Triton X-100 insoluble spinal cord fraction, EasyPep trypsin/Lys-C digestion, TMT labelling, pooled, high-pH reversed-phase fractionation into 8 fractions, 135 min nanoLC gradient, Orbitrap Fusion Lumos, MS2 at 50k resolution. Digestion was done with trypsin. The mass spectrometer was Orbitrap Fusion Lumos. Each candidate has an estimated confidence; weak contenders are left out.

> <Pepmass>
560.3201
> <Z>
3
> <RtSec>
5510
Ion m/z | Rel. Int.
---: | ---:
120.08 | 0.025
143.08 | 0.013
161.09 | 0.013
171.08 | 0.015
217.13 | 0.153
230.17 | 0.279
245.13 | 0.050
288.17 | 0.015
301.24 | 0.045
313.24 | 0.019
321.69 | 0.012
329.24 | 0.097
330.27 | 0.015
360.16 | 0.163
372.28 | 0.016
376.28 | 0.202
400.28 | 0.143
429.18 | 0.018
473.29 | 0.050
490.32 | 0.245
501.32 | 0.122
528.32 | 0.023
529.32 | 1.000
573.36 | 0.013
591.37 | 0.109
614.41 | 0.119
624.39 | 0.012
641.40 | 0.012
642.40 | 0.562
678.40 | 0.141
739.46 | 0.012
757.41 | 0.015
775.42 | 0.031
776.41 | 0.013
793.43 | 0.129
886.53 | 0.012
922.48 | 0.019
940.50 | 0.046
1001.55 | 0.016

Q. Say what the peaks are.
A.
376.28 y1+ +K[+229.1629]
490.32 y2+ +N
591.37 y3+ +T
678.40 y4+ +S
793.43 y5+ +N[+0.9840]
940.50 y6+ +F
329.24 b1+ +[+229.1629]-V
400.28 b2+ +A
529.32 b3+ +E
642.40 b4+ +I
739.46 b5+ +P
886.53 b6+ +F
1001.55 b7+ +N[+0.9840]
473.29 y2-NH3+
573.36 y3-H2O+
775.42 y5-H2O+
776.41 y5-NH3+
922.48 y6-H2O+
624.39 b4-H2O+
301.24 a1+
372.28 a2+
501.32 a3+
614.41 a4+
217.13 internal PF-CO
245.13 internal PF
360.16 internal PFN[+0.9840]
120.08 imm(F)
230.17 intact tag

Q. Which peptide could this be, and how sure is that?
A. [+229.1629]-VAEIPFN[+0.9840]STNK[+229.1629] - confident